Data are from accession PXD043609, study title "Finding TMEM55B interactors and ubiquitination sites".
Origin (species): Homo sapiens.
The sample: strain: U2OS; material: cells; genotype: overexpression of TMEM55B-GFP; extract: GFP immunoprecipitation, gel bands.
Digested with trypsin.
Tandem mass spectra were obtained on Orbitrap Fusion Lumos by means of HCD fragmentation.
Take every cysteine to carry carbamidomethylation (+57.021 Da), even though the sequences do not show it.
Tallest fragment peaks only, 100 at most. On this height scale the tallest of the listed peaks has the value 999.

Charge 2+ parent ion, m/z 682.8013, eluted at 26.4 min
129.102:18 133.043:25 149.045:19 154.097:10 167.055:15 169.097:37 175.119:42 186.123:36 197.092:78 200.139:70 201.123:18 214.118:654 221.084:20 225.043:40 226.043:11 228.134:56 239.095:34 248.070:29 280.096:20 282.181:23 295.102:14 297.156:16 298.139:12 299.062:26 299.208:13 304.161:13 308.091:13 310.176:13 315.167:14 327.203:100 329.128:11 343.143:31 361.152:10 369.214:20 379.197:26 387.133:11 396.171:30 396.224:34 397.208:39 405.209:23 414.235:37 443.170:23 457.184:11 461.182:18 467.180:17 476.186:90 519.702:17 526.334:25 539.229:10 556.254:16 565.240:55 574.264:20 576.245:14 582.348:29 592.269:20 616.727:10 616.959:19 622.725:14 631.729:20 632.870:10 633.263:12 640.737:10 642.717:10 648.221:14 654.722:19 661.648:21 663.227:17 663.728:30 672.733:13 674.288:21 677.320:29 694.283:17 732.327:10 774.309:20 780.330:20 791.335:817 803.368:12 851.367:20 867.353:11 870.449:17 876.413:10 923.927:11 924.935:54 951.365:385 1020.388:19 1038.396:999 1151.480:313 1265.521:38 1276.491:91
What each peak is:
133.043 imm. C(cam)
175.119 y1
186.123 a2
197.092 b2-NH3
200.139 internal-NI-CO
201.123 internal-IS
214.118 b2
228.134 internal-NI
248.070 internal-SC
297.156 internal-NIS-H2O
299.208 a3
304.161 y2
310.176 b3-NH3
315.167 internal-NIS
327.203 b3
343.143 internal-ISC-H2O
361.152 internal-ISC
387.133 internal-CPE
396.171 y6^2
396.224 b4-H2O
397.208 b4-NH3
405.209 y3
414.235 b4
467.180 y7-H2O^2
476.186 y7^2
519.702 y8^2
556.254 b5-H2O
565.240 y4
574.264 b5
576.245 y9^2
633.263 y10^2
674.288 precursor-NH3^2
694.283 y5
774.309 y6-NH3
791.335 y6
951.365 y7
1020.388 y8-H2O
1038.396 y8
1151.480 y9
1265.521 y10
Call: VNISCPECTER
Confidence: confident, 99%
PTMs: only the fixed ones; Theoretical neutral mass: 1363.5860 Da; Precursor mass error: +1.5 ppm; Explained intensity: 81%; Protein: E3 ubiquitin-protein ligase RNF19A (RNF19A, Q9NV58); Organism: Homo sapiens; Observed mass: 1363.588 Da; Order not fixed by the main ion series: none